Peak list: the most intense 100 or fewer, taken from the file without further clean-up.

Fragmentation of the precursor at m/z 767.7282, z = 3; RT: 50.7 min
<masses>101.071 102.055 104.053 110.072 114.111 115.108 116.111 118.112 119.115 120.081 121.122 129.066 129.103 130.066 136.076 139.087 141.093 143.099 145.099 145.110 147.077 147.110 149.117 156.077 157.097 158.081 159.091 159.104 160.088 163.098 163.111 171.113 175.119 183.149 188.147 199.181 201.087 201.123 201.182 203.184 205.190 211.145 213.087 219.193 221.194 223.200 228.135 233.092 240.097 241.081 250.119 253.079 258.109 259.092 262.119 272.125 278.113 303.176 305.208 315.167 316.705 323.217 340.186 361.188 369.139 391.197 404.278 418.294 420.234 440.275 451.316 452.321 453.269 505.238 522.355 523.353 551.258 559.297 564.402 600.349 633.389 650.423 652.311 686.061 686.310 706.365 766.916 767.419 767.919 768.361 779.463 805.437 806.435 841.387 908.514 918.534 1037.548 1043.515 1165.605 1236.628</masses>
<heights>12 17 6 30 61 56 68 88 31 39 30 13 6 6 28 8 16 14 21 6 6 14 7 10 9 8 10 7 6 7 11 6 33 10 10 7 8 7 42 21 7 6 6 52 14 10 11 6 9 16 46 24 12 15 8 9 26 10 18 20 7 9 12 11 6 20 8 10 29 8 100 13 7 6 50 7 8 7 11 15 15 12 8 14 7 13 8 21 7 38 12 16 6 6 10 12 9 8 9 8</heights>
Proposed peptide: NYINFVNSLAGAEEEQAK[+304.2054]
P(correct): 0.99
Not ruled out: none
Formula: C94[13C]7H157N26[15N]O34
Precursor error: +1.6 ppm
Matched intensity: 47%
Order not fixed by the main ion series: N1-Y2, V6-L9, G11-A12
Labelled peaks: immonium Q 101.071; immonium E 102.055; reporter 114.111; reporter 115.108; reporter 116.111; reporter 118.112; reporter 119.115; reporter 121.122; immonium Y 136.076; int. GAE-18 240.097; a2 250.119; int. GAE 258.109; b2 278.113; int. NSL 315.167; int. NFV 361.188; b3 391.197; y1 451.316; y1 isotope 452.321; b4 505.238; y2 522.355; y2 isotope 523.353; y3-17 633.389; y3 650.423; b5 652.311; y4 779.463; y5 908.514; y6 1037.548; y8 1165.605; y9 1236.628

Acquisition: The biological source of the sample is Penaeus vannamei. Sample conditions: material: hepatopancreas; treatment: white spot syndrome virus infection; time: 12 h post infection. Proteins were cut into peptides with trypsin. Instrument used: Q Exactive HF.